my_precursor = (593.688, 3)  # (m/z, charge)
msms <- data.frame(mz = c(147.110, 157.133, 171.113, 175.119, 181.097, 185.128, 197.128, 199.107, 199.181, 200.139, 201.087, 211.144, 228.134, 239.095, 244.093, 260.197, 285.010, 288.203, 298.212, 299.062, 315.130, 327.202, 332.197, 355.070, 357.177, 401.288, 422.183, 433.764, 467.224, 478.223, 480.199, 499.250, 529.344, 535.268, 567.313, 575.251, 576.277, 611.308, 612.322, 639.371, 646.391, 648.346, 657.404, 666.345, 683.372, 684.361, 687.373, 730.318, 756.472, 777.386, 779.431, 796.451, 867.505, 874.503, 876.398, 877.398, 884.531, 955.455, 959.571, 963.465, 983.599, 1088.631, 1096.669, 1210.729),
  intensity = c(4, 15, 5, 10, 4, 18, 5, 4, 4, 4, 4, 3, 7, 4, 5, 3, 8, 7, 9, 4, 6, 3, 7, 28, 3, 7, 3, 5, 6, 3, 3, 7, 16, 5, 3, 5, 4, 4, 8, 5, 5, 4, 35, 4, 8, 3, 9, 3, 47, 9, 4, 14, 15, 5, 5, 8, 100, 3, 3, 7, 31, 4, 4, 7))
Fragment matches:
175.12: y1
288.20: y2
401.29: y3
529.34: y4
657.40: y5
756.47: y6
884.53: y7
983.60: y8
1210.73: y10
185.13: b2
298.21: b3
683.37: b7
796.45: b8
867.51: y7-NH3
666.35: b7-NH3
779.43: b8-NH3
157.13: a2
200.14: internal-NL-CO
201.09: internal-AE
228.13: internal-NL
244.09: internal-EN
315.13: internal-AEN
327.20: internal-NLV
357.18: internal-ENL
Proposed sequence: ALLAAENLVQVQQILR
Conf.: firm, 99%
Modified residues: none
Theoretical neutral mass: 1778.0414 Da
Explained intensity: 64%
Protein: Peptidase C45 hydrolase domain-containing protein (g.36661, A0A1B6EM68)
Residues: 179-194

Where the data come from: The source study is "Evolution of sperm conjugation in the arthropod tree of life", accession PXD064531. The enzyme used for digestion was trypsin. Acquired on Orbitrap Fusion Lumos.